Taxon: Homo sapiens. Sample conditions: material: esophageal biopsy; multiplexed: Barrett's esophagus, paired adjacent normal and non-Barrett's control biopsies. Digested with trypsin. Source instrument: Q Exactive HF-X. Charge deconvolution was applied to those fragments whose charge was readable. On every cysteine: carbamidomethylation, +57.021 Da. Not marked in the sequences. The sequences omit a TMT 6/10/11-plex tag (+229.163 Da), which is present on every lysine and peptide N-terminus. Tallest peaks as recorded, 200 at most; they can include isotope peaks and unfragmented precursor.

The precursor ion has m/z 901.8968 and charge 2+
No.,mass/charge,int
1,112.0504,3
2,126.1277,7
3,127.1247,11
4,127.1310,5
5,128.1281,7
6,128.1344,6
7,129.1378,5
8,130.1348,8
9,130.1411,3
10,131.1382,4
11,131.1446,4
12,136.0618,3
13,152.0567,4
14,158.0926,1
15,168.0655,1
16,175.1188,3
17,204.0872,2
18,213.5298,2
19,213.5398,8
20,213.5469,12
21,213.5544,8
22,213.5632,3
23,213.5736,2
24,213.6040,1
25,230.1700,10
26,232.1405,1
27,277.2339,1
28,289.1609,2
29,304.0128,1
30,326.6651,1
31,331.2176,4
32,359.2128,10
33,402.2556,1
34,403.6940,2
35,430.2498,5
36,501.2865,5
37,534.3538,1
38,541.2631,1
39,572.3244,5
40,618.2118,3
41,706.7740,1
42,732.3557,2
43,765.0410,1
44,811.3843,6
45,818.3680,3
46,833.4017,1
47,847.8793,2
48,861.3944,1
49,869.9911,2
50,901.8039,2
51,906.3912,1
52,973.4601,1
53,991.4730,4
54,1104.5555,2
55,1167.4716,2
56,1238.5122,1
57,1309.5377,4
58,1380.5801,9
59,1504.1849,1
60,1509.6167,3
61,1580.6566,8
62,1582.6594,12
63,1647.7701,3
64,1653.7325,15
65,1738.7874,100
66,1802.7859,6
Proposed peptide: EAAACTSALCCM(ox)GR
P(correct): 0.90
Runners-up: none close
Calculated monoisotopic mass: 1801.7782 Da
Backbone bonds with an ion: 10 of 13
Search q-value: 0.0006
Precursor neutral mass: 1801.779 Da
Stretches of unproven order: S7-A8, C10-M12
Interpreted peaks:
y1 +R 175.1188
y2 +G 232.1405
b1 +E 359.2128
b2 +A 430.2498
b3 +A 501.2865
b4 +A 572.3244
b5 +C 732.3557
b6 +T 833.4017
b8 +SA 991.4730
b9 +L 1104.5555
y1-17 158.0926
y8-64 906.3912
y10-64 1167.4716
y11-64 1238.5122
y12-64 1309.5377
y13-64 1380.5801
b8-18 973.4601
a1 331.2176
a2 402.2556
precursor 1802.7859
cleaved tag 230.1700
reporter ion 126.1277
reporter ion 127.1247
reporter ion 127.1310
reporter ion 128.1281
reporter ion 128.1344
reporter ion 129.1378
reporter ion 130.1348
reporter ion 130.1411
reporter ion 131.1382
reporter ion 131.1446